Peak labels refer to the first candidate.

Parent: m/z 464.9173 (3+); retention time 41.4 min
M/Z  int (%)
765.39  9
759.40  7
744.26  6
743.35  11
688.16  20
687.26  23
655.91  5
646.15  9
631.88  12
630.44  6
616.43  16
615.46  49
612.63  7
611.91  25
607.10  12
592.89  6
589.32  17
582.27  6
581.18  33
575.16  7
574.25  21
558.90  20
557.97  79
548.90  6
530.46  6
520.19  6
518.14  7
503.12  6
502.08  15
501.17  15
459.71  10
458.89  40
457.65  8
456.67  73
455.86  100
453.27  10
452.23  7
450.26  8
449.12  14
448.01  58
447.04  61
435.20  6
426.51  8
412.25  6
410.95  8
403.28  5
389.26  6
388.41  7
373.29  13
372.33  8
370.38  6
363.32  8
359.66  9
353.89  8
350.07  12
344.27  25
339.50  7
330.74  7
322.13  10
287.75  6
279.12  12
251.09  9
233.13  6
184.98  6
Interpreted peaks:
557.97  y10^2+
615.46  y11^2+
344.27  y6^2+
687.26  y6
574.25  y5
501.17  y9^2+
607.10  b5
353.89  b6^2+
372.33  y10^3+ or y3
First choice: YDLNTVIN[+0.9840]SKPK, probability 0.98
Mods: deamidation on N8
Molecular formula: C62H101N15O21
Theoretical neutral mass: 1391.7296 Da
Mass error: +0.3 ppm
Observed mass: 1391.730 Da

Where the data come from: The proteins were cleaved with trypsin. The method of fragmentation was CID. MS2 resolution: low (0.5 m/z tolerance).